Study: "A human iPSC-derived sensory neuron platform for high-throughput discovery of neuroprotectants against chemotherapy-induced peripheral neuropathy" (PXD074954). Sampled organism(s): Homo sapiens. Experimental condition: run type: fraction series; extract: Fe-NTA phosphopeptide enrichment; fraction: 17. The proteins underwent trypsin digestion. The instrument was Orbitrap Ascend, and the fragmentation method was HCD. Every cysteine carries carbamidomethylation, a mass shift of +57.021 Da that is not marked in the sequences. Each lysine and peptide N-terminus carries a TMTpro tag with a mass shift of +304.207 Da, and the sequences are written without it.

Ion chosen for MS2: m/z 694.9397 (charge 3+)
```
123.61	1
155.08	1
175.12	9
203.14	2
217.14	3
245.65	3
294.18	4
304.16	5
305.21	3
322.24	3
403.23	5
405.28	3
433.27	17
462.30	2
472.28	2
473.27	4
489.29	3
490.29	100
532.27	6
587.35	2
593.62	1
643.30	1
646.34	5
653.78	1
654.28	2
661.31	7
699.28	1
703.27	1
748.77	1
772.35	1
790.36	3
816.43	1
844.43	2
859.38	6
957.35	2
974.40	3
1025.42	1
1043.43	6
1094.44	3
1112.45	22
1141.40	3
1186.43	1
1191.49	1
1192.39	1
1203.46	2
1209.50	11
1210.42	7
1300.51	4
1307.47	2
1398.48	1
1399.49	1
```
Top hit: QGPPCS(+79.97)DS(+79.97)EEEVER - confident
PTMs: phosphorylation on S6 and phosphorylation on S8; Precursor mass error: -0.1 ppm; Protein: Ribosomal RNA-processing protein 8 (RRP8, O43159); Protein positions: 99-112; Taxon: Homo sapiens
What each peak is:
490.29 → b2
433.27 → b1
175.12 → y1
661.31 → y5
859.38 → y7-H3PO4
532.27 → y4
304.16 → y2
403.23 → y3
473.27 → b2-NH3
1141.40 → y9-H3PO4
790.36 → y6
974.40 → y8-H3PO4
305.21 → tag ion
405.28 → a1
587.35 → b3
957.35 → y7
844.43 → b5
462.30 → a2
472.28 → b2-H2O
1399.49 → y11-H3PO4 13C
1398.48 → y11-H3PO4
643.30 → y5-H2O
155.08 → internal GP
772.35 → y6-H2O
816.43 → a5